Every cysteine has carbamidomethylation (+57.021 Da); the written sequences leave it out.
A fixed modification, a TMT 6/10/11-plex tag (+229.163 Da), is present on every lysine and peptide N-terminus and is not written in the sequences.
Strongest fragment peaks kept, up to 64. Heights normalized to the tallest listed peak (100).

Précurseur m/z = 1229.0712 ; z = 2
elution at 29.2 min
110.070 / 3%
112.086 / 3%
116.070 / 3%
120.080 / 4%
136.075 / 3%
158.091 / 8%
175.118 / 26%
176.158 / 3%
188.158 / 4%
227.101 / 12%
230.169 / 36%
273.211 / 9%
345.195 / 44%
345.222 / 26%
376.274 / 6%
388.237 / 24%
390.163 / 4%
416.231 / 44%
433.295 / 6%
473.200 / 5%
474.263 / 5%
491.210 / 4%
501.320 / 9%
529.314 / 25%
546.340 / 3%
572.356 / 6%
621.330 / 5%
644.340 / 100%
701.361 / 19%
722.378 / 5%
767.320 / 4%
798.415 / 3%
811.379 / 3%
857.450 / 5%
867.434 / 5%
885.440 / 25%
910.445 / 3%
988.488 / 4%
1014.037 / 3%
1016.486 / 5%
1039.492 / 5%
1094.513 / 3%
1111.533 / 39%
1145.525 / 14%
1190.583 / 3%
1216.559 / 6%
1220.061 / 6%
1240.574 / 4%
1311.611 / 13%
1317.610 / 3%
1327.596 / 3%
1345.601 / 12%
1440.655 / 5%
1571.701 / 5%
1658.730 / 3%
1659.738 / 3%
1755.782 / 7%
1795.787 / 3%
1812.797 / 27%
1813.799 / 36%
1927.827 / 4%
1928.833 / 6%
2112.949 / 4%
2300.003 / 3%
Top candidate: DALDGPSMEAEPEYTFEGLR isolated at M+1
P(correct): 99%
Alternatives: none close
Modifications: only the fixed ones
Calculated monoisotopic mass: 2455.1416 Da
Share of listed intensity explained: 90%
Bond coverage: 17 of 19
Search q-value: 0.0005
Assignments: 644.340 is b4, 416.231 is b2, 345.195 is b1, 1111.533 is y9, 1813.799 is y16 M+1, 230.169 is cleaved tag, 1812.797 is y16, 175.118 is y1, 345.222 is y3, 885.440 is b7, 529.314 is b3, 388.237 is a2, 701.361 is b5, 1145.525 is b9, 1311.611 is y11, 1345.601 is b11, 227.101 is internal EP, 501.320 is a3, 158.091 is y1-NH3, 1755.782 is y15, 1928.833 is y17 M+1, 1216.559 is b10, 1220.061 is prec-NH3 2+, 621.330 is y5, 857.450 is a7, 1016.486 is b8, 1440.655 is y12, 867.434 is b7-H2O, 1571.701 is b13, 722.378 is y6, 474.263 is y4, 988.488 is a8, 1240.574 is y10, 120.080 is F immonium, 390.163 is internal PEY, 767.320 is internal PEYTFE, 1927.827 is y17, 491.210 is internal PEYT, 1317.610 is a11, 1659.738 is y14 M+1, 136.075 is Y immonium, 798.415 is b6, 1094.513 is y9-NH3, 1327.596 is b11-H2O, 112.086 is R-NH3 immonium, 1658.730 is y14

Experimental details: The peptides result from digestion with trypsin. Dissociation method: HCD.